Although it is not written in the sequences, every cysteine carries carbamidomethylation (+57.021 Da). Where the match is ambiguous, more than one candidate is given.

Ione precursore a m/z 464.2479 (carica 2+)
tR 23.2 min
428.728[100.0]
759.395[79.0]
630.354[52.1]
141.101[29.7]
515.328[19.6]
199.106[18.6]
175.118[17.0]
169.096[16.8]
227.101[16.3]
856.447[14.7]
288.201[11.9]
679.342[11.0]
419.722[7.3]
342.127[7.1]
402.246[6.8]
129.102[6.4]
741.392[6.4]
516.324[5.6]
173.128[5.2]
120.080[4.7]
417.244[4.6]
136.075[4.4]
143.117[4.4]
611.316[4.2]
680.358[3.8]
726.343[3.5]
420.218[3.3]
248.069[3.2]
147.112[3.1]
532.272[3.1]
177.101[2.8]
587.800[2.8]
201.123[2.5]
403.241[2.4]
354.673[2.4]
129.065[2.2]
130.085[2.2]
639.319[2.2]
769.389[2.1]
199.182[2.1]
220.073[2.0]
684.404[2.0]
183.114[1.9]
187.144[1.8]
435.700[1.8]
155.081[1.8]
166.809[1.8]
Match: APEDLNIR, 99%
Calculated monoisotopic mass: 926.4821 Da; Backbone bonds with an ion: 7 of 7; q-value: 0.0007; Source protein: Integrin-linked protein kinase homolog pat-4 (pat-4, Q9TZC4); Protein positions: 379-386; Species: Caenorhabditis elegans; Neutral mass: 926.481 Da; Residues whose order the peaks leave open: none
Annotated peaks:
y_1: 175.12
y_2: 288.20
y_3: 402.25
y_4: 515.33
y_5: 630.35
y_6: 759.40
y_7: 856.45
y_7++: 428.73
b_2: 169.10
y_6-H2O: 741.39
y_7-H2O++: 419.72
y_7-NH3++: 420.22
a_2: 141.10
int. PE-CO: 199.11
int. PE: 227.10
int. PED: 342.13

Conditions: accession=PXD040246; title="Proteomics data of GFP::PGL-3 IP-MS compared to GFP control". The sample was sourced from Caenorhabditis elegans. Sample conditions: material: embryos; treatment: heat stress (26 °C); extract: GFP-Trap immunoprecipitation. Digestion: trypsin. MS/MS on Orbitrap Exploris 480, fragmentation by HCD.